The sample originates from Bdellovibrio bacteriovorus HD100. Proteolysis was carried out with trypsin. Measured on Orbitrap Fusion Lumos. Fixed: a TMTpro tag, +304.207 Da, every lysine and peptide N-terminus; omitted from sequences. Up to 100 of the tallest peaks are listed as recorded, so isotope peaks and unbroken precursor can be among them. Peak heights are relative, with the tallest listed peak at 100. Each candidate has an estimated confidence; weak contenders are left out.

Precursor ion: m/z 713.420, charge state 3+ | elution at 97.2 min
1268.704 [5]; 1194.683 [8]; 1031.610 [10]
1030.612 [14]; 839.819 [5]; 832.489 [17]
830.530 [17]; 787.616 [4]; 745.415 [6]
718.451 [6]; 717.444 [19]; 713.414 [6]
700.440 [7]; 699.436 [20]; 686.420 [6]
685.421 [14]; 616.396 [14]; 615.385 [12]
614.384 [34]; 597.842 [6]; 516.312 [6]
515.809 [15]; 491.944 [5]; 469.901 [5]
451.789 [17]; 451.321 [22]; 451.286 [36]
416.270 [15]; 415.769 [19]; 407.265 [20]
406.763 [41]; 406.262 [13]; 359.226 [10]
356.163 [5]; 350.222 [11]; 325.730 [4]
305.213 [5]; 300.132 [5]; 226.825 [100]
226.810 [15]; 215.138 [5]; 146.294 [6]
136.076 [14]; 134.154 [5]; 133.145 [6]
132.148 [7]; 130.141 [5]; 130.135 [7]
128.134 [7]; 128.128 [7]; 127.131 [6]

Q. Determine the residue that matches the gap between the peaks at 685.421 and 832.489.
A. A residue mass of 147.068, that of phenylalanine (F), matches the observed gap of 147.068.

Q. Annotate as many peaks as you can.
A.
y1 +K: 451.321
y2 +Y: 614.384
y3 +A: 685.421
y4 +F: 832.489
b1 +T: 406.262
b3 +PL: 616.396
b4 +T: 717.444
b5 +L: 830.530
b7 +AE: 1030.612
b4-H2O: 699.436
prec+++: 713.414
immonium Y: 136.076
intact tag: 305.213
reporter ion: 127.131
reporter ion: 128.128
reporter ion: 128.134
reporter ion: 130.135
reporter ion: 130.141
reporter ion: 132.148
reporter ion: 133.145
reporter ion: 134.154
y2 isotope: 615.385
y3 isotope: 686.420
b4-H2O isotope: 700.440
b4 isotope: 718.451
b7 isotope: 1031.610

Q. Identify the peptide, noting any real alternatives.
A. TPLTLAEYLFAYK (0.99)

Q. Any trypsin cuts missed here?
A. No site was missed.

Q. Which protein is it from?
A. Uncharacterized protein (Bd2738, Q6MJN4), residues 435 to 447.

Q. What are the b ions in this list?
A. b1, b3, b4, b5 and b7.